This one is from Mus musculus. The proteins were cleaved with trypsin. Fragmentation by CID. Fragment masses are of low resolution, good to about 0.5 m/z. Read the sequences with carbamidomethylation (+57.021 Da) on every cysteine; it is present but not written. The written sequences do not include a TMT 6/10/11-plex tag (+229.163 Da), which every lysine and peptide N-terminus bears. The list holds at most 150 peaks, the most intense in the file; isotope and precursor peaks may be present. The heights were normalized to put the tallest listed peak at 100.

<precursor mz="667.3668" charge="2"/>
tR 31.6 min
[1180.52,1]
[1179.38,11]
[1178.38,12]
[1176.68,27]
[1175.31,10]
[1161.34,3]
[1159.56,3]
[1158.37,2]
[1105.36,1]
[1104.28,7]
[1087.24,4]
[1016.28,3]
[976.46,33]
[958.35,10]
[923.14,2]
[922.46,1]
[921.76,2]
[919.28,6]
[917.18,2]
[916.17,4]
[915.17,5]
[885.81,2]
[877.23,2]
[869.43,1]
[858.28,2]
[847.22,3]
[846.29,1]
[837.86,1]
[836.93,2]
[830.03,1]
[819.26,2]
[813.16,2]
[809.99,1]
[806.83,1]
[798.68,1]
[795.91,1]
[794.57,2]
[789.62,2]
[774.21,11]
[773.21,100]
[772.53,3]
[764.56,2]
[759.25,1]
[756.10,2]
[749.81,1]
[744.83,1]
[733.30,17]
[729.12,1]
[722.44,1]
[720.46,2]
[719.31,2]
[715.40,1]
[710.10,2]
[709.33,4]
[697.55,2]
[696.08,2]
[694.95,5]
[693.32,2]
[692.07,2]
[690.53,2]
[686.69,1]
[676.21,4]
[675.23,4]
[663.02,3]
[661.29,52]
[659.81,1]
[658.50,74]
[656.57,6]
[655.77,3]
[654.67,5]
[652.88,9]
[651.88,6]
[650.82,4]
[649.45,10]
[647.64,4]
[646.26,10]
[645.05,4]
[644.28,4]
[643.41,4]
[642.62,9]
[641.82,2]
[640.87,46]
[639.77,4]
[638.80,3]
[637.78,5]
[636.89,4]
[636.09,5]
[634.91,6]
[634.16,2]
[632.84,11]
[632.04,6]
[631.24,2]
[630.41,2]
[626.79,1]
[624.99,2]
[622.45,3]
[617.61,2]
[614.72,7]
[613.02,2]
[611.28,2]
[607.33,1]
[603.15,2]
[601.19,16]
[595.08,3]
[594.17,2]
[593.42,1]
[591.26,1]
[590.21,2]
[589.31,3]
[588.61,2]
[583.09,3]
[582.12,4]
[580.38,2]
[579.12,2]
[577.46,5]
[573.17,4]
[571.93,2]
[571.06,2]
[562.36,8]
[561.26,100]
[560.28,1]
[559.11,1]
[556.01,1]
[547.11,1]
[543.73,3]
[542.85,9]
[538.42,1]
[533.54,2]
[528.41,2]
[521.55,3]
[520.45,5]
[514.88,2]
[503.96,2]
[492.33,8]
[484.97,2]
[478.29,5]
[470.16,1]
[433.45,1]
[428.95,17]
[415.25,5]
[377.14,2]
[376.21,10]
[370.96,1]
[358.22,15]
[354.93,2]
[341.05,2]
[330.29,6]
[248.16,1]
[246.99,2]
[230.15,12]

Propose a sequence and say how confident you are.
QGWGDGQK
Confidence: near certain

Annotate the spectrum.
{"376.21": "y(1)", "561.26": "y(3)", "733.30": "y(5)", "976.46": "y(7)", "415.25": "b(2)", "601.19": "b(3)", "773.21": "b(5)", "958.35": "b(7)", "573.17": "a(3)", "358.22": "b(1) or y(1)-H2O", "658.50": "prec-H2O²⁺", "377.14": "y(1)+i", "562.36": "y(3)+i", "774.21": "b(5)+i"}

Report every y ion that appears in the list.
y1, y3, y5 and y7.